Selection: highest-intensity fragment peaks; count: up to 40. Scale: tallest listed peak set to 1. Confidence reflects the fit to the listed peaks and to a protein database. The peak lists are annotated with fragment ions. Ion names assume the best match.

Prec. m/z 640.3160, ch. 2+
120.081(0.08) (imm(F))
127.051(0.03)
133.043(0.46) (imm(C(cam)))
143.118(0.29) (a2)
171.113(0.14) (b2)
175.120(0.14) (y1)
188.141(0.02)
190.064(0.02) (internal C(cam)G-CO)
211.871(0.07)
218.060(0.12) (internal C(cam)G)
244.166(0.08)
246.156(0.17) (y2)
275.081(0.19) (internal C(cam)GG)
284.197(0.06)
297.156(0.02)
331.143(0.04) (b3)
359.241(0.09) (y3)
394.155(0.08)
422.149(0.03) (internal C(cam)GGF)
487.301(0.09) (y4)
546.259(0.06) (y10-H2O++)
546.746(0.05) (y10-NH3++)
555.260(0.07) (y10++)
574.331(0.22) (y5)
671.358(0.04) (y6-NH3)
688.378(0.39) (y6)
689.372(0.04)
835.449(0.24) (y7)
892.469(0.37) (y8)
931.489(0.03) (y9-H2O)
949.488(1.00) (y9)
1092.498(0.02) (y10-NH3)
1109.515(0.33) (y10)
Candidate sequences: {"GLC(cam)GGFNSQIAR": "high, 99%"}
Modified residues: carbamidomethylation on C3 | Elemental formula: C53H86N18O17S | Error: +2.8 ppm | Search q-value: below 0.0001 | Species: Brucella abortus

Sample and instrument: The sample material stems from Brucella abortus. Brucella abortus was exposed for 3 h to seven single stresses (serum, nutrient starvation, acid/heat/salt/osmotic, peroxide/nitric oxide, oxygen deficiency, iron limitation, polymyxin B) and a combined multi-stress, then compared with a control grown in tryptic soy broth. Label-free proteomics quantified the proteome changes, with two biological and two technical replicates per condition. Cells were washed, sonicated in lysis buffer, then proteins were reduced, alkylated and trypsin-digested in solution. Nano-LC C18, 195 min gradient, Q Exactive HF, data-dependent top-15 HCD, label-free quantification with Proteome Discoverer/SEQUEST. Experimental condition: strain: 104-M; material: cells. The digesting enzyme was trypsin.